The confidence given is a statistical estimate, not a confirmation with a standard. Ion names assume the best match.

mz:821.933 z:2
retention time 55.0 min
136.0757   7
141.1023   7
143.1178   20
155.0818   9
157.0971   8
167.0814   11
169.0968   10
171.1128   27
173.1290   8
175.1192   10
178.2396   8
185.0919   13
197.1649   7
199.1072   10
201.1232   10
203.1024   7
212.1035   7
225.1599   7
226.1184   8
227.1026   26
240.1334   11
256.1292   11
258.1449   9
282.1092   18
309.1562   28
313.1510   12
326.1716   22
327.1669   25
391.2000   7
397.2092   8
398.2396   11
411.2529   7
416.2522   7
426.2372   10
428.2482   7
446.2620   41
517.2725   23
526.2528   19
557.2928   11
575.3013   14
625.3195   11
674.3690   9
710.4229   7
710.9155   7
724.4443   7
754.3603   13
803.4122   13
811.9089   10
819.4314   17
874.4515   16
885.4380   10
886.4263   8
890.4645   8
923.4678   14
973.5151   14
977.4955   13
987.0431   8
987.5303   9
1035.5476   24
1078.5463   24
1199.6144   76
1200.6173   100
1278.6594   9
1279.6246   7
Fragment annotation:
mz,ion
446.2620,y4
575.3013,y5
674.3690,y6
803.4122,y7
874.4515,y8
973.5151,y9
1199.6144,y11
171.1128,b2
258.1449,b3
428.2482,y4-H2O
557.2928,y5-H2O
240.1334,b3-H2O
327.1669,b4-H2O
426.2372,b5-H2O
143.1178,a2
326.1716,internal VPE
397.2092,internal PEVA
526.2528,internal PEVAE
625.3195,internal PEVAEV
1200.6173,y11 M+1
Likeliest peptide: GLSSVPEVAEVEPTTK
Confidence: secure, 99%
Modifications: none; Theoretical neutral mass: 1641.8461 Da; Bonds covered: 9 of 15; From protein: Microtubule-associated protein 2 (Map2, P20357); Location: 1020-1035; Organism: Mus musculus; Neutral mass: 1641.851 Da; Stretches of unproven order: G1-L2, S4-V5, P6-E7, P13-K16

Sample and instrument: The sample originates from Mus musculus. Recorded for this sample: strain: C57; material: sensorimotor cortex homogenate; treatment: monomeric alpha-synuclein (control); time: 3 months post-injection; extract: phosphopeptide enrichment (PolyMAC). The digesting enzyme was trypsin. The mass spectrometer used was Orbitrap Fusion Lumos, with HCD as the fragmentation method.